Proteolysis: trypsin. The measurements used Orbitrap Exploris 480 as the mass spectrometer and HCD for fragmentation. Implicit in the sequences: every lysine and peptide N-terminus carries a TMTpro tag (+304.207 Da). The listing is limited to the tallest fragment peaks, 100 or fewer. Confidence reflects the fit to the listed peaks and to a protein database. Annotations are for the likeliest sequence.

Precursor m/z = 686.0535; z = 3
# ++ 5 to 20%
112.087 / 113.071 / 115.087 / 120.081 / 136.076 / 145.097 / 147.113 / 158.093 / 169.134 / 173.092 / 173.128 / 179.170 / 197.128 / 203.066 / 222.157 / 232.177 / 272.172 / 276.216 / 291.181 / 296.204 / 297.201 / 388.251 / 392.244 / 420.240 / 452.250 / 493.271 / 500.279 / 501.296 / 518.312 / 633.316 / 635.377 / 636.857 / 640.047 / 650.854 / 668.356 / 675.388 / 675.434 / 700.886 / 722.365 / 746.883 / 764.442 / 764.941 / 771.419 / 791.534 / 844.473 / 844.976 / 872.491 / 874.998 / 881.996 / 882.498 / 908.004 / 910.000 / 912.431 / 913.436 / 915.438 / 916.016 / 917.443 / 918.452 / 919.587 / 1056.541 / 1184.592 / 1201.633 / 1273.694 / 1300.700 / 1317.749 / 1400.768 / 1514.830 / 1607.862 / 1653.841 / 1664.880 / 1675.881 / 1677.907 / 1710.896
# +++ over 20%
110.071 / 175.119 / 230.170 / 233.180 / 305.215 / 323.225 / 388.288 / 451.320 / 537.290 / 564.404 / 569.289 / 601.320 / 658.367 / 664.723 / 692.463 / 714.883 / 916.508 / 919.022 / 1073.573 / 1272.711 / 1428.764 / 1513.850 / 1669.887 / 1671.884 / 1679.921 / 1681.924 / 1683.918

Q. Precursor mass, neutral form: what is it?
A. Computed: 2055.139 Da. Method: (m/z − 1.00728) × 3.

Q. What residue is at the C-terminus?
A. Lysine [K].

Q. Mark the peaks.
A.
* 451.320 = y1 +K
* 564.404 = y2 +I
* 692.463 = y3 +Q
* 791.534 = y4 +V
* 919.587 = y5 +Q
* 452.250 = b1 +M(+15.99)
* 569.289 = b7^2
* 633.316 = b8^2 +Q
* 746.883 = b10^2 +VQ
* 675.434 = y3-NH3
* 722.365 = b3-NH3
* 1073.573 = b7-CH4SO
* 1201.633 = b8-CH4SO
* 1300.700 = b9-CH4SO
* 1428.764 = b10-CH4SO
* 664.723 = prec-CH4SO^3
* 112.087 = R-NH3 immonium
* 305.215 = cleaved tag

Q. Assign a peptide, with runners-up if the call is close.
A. M(+15.99)MRPVSDQVQIK [95%]